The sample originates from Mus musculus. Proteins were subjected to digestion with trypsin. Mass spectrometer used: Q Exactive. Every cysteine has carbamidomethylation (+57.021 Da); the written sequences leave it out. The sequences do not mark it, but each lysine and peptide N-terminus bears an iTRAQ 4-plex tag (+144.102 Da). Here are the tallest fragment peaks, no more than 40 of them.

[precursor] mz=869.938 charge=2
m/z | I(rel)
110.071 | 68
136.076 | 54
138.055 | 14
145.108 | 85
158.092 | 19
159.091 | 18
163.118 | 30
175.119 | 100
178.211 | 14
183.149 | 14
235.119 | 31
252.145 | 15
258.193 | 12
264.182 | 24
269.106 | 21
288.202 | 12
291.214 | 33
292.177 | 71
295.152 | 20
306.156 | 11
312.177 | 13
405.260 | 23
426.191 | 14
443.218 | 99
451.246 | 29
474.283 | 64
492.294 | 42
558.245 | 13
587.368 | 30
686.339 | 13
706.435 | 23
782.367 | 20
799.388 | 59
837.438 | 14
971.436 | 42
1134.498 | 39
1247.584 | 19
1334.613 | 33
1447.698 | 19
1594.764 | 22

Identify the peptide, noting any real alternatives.
- FLSLYGDQLDMHR, probability 99%

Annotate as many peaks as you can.
110.071 = H immonium, 136.076 = Y immonium, 145.108 = tag ion, 158.092 = y(1)-NH3, 175.119 = y(1), 264.182 = a(1), 269.106 = MH internal, 292.177 = b(1), 295.152 = y(2)-NH3, 312.177 = y(2), 405.260 = b(2), 426.191 = y(3)-NH3, 443.218 = y(3), 474.283 = b(3)-H2O, 492.294 = b(3), 558.245 = y(4), 587.368 = b(4)-H2O, 782.367 = y(6)-NH3, 799.388 = y(6), 971.436 = y(8), 1134.498 = y(9), 1247.584 = y(10), 1334.613 = y(11), 1447.698 = y(12)

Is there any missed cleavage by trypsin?
No, none.

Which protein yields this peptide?
Isochorismatase domain-containing protein 1 (Isoc1, Q91V64), residues 53 to 65.

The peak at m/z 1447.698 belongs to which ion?
You are looking at y(12) at m/z 1447.698, which corresponds to the last 12 residues (LSLYGDQLDMHR), charge 1+.